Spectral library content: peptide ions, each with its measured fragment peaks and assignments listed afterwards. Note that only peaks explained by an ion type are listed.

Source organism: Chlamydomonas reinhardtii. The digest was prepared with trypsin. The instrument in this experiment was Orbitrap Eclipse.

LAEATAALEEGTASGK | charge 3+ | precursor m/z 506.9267
(157.134) 21 a2
(173.092) 6 y4-NH3++
(185.128) 26 b2
(201.087) 8 internal AE
(204.134) 25 y2
(215.139) 8 internal LE-CO
(241.082) 7 internal EE-H2O
(243.134) 16 internal LE
(244.129) 10 internal ATA
(256.165) 6 internal AAL
(259.092) 17 internal EE
(272.124) 11 internal AEA
(291.166) 33 y3
(314.171) 7 b3
(357.212) 9 a4
(362.203) 33 y4
(385.208) 10 b4
(437.219) 6 y9-H2O++
(463.251) 21 y5
(468.247) 12 b5-H2O
(486.256) 10 b5
(502.261) 12 y6-H2O
(520.273) 100 y6
(539.282) 31 b6-H2O
(557.293) 27 b6
(610.320) 31 b7-H2O
(628.330) 57 b7
(631.305) 37 y7-H2O
(649.315) 86 y7
(741.412) 13 b8
(760.347) 28 y8-H2O
(778.357) 78 y8
(870.454) 10 b9
(891.442) 28 y9
(962.480) 8 y10
Assignment confidence: almost certain, 99%

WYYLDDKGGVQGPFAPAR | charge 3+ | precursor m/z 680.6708
(159.092) 44 immonium W
(322.155) 57 a2
(329.688) 32 y6++
(343.208) 17 y3
(344.147) 11 internal LDD
(350.150) 42 b2
(414.247) 14 y4
(513.212) 22 b3
(650.345) 20 y13++
(658.366) 21 y6
(707.857) 30 y14++
(715.389) 44 y7
(764.399) 24 y15++
(764.901) 42 y15++ isotope
(843.445) 27 y8
(845.931) 100 y16++
(927.462) 19 y17++
(927.963) 34 y17++ isotope
(1056.557) 29 y11
Assignment confidence: almost certain, 99%

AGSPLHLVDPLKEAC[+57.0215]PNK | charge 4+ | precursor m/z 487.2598
(358.208) 20 y3
(423.710) 11 y7++
(433.487) 11 y15++++
(465.247) 11 internal HLVD
(483.008) 17 parent-NH3++++
(528.780) 100 y9++
(577.647) 23 y15+++
(577.982) 31 y15+++ isotope
(586.292) 11 y10++
(606.656) 19 y16+++
(606.993) 26 y16+++ isotope
(625.666) 22 y17+++
(625.998) 35 y17+++ isotope
(675.381) 11 internal PLHLVD
(692.369) 12 y12++
(692.869) 15 y12++ isotope
(718.318) 19 y6
(760.899) 25 y13++
Assignment confidence: almost certain, 99%